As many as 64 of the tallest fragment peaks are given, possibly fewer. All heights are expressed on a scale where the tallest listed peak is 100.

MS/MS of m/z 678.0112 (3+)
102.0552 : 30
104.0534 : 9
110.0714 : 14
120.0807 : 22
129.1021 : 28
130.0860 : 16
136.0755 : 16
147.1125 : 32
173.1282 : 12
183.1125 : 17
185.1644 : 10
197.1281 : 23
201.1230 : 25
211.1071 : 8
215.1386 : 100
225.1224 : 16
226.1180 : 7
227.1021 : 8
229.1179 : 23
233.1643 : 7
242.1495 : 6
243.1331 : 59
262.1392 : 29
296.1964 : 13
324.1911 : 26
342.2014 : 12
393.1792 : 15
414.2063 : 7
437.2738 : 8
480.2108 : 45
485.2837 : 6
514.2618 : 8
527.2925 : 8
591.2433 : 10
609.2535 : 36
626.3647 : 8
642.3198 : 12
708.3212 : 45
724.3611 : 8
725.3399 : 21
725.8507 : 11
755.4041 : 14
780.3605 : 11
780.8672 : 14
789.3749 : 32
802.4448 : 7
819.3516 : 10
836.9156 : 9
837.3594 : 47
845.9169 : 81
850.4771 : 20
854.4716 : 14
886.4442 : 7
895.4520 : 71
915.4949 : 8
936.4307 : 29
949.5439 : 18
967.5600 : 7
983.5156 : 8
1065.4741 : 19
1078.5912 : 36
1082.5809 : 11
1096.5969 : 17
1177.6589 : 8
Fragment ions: y1+ 147.11, y2+ 262.14, y3+ 393.18, y4+ 480.21, y5+ 609.25, y6+ 708.32, y7+ 837.36, y8+ 936.43, y9+ 1065.47, y12++ 725.34, y13++ 789.37, y14++ 845.92, y15++ 895.45, b2+ 243.13, b3+ 342.20, b8+ 967.56, b9+ 1096.60, y1-H2O+ 129.10, y1-NH3+ 130.09, y5-H2O+ 591.24, y7-H2O+ 819.35, y13-NH3++ 780.87, y14-H2O++ 836.92, y15-H2O++ 886.44, b2-H2O+ 225.12, b3-H2O+ 324.19, b4-H2O+ 437.27, b7-H2O+ 850.48, b8-H2O+ 949.54, b9-H2O+ 1078.59, b10-H2O+ 1177.66, a1+ 102.06, a2+ 215.14, internal EV-CO 201.12, internal EV-H2O 211.11, internal EV 229.12, internal LQ 242.15, internal QRE 414.21, internal REVE 514.26, internal LQRE 527.29, Imm-M 104.05
Shortlist:
1. ELVLQREVEVEVESMDK (confident)
Modified residues: none; Elemental formula: C86H146N22O32S; Cleavages seen: 13 of 16; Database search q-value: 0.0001; Species: Homo sapiens; Order not shown by the fragments: E1-L2, R6-V8

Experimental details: The sample originates from Homo sapiens. The sample: material: brain; extract: sarkosyl-insoluble fraction; method: label-free LC-MS/MS, Q Exactive Plus. The peptides come from proteins digested with trypsin. How were the ions fragmented? By HCD.